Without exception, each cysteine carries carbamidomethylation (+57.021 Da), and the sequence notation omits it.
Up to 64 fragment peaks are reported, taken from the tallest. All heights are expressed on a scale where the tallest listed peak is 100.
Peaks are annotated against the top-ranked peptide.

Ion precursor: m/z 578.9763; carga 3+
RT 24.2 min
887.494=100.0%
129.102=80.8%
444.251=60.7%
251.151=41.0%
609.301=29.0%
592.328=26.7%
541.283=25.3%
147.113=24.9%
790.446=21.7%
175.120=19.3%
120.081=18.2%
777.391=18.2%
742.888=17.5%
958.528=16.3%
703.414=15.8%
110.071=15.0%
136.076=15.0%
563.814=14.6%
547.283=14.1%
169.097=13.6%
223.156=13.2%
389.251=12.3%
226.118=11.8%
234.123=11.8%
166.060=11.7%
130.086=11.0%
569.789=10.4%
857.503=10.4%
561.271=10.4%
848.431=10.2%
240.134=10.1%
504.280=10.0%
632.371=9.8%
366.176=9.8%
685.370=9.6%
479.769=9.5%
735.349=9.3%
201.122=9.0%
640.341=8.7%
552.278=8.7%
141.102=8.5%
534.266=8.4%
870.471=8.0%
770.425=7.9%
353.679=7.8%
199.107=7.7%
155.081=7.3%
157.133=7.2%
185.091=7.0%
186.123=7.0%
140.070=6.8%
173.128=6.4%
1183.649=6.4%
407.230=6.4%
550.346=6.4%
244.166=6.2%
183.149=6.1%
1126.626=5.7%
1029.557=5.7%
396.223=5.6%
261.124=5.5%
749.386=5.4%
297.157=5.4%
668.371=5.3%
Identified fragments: 110.07 [imm(H)], 141.10 [internal PA-CO], 155.08 [internal GP], 169.10 [internal PA], 175.12 [y1], 185.09 [internal PS], 186.12 [y3-H2O++], 223.16 [a2], 226.12 [internal GPA], 240.13 [internal PAA], 251.15 [b2], 297.16 [internal GPAA], 353.68 [b7++], 366.18 [b3], 389.25 [y3], 444.25 [y8++], 479.77 [y9++], 504.28 [y4], 534.27 [b5-H2O], 541.28 [y16+++], 552.28 [b5], 563.81 [y11++], 592.33 [y12++], 609.30 [b6], 632.37 [y5], 685.37 [y14++], 703.41 [y6], 742.89 [y15++], 777.39 [b8], 790.45 [y7], 848.43 [b9], 870.47 [y8-NH3], 887.49 [y8], 958.53 [y9], 1029.56 [y10], 1126.63 [y11], 1183.65 [y12]
Proposed sequence: LHDSVGPAAPSAKDLTR
ID confidence: 0.99
Modified residues: none; Chemical formula: C74H123N23O25; Calculated mass: 1733.9060 Da; Share of listed intensity explained: 66%; Neutral mass: 1733.907 Da; Order not shown by the fragments: S4-V5, L15-T16

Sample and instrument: Experimental condition: run type: standard. Fragmentation | HCD. No biological sample was used; the peptides were synthesised.